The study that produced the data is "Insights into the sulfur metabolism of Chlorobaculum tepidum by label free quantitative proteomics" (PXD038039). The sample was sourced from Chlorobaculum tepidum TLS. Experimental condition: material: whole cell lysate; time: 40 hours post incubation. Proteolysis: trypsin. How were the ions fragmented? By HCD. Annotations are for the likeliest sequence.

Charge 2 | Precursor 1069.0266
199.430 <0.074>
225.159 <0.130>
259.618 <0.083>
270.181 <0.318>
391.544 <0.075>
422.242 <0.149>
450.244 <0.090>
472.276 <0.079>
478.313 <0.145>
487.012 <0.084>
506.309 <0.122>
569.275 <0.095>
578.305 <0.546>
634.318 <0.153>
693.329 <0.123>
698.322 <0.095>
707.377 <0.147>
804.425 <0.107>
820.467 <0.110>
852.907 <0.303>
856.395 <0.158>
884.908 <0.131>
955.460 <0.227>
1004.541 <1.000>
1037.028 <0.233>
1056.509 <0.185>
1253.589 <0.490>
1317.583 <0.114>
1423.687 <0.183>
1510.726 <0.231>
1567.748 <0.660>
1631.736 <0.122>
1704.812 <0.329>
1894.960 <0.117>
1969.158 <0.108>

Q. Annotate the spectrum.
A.
* 450.244 = y3
* 578.305 = y4
* 693.329 = y5
* 856.395 = y6
* 955.460 = y7
* 1056.509 = y8
* 1317.583 = y11
* 1631.736 = y15
* 884.908 = y16++
* 270.181 = b3
* 506.309 = b5
* 707.377 = b8
* 820.467 = b9
* 1253.589 = y11-CH4SO
* 1423.687 = y13-CH4SO
* 1510.726 = y14-CH4SO
* 1567.748 = y15-CH4SO
* 1704.812 = y16-CH4SO
* 852.907 = y16-CH4SO++
* 478.313 = a5
* 1037.028 = p-CH4SO++

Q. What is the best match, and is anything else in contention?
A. IGVVHGSGIGGM(ox)TVYDQQFR (prob. 99%)

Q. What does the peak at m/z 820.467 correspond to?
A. For m/z 820.467, the assignment is b9: the first 9 residues (IGVVHGSGI), charge 1+.